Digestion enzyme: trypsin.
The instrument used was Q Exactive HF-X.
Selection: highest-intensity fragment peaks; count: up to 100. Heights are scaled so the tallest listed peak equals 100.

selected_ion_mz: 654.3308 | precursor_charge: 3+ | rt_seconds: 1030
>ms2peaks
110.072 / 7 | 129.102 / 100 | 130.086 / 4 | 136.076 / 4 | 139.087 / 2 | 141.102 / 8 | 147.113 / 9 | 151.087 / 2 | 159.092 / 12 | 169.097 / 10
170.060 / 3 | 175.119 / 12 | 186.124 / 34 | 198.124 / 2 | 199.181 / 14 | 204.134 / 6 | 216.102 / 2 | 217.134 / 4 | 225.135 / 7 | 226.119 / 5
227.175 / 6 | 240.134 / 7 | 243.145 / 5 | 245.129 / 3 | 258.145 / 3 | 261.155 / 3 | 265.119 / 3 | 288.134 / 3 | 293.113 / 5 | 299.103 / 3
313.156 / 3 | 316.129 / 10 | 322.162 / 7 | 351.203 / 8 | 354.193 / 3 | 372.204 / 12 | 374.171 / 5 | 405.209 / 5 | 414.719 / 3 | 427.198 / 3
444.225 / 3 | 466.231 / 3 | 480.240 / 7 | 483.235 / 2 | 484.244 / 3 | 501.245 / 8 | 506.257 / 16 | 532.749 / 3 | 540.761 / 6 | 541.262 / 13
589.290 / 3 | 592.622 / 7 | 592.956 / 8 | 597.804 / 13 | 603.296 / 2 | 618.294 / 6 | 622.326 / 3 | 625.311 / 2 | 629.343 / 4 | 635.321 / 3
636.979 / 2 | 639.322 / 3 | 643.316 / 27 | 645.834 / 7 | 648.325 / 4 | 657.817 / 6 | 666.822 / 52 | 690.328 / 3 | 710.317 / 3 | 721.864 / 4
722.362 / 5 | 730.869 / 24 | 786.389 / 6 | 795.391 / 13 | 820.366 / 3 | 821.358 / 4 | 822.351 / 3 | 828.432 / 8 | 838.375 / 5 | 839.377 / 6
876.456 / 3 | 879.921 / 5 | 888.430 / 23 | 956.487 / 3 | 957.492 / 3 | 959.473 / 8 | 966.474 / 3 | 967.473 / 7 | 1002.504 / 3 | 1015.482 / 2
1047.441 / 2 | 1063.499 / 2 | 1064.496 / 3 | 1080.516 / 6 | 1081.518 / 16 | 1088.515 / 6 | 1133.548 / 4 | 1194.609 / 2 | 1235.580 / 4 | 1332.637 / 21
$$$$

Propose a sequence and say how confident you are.
#1 GKWEKPFEMK(+57.02)HTTER | 0.90

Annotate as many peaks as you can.
mz,ion
666.82,y10++
186.12,b2+
643.32,y5+
730.87,y11++
888.43,y13++
1332.64,y10+
506.26,y4+
795.39,y12++
175.12,y1+
159.09,Imm-W
372.20,b3+
169.10,b2-NH3+
316.13,int WE
592.96,y13+++ iso1
959.47,y7+
828.43,y6+
501.25,b4+
110.07,Imm-H
480.24,y7++
322.16,y5++
240.13,int EK-H2O
592.62,y13+++
786.39,y12-H2O++
1088.52,y8+
657.82,y10-H2O++
618.29,y9++
879.92,y13-NH3++
374.17,int PFE
722.36,y11-NH3++
405.21,y3+
648.33,precursor-H2O+++
721.86,y11-H2O++
1235.58,y9+
629.34,b5+
1133.55,b9+
217.13,int PF-CO
245.13,int PF
313.16,y5-H2O++
414.72,y6++
288.13,int WE-CO
1002.50,b8+
354.19,b3-H2O+
690.33,int PFEMK(+57.02)
635.32,y14+++
444.23,int KWE
258.15,int EK
483.24,b4-H2O+
625.31,y5-H2O+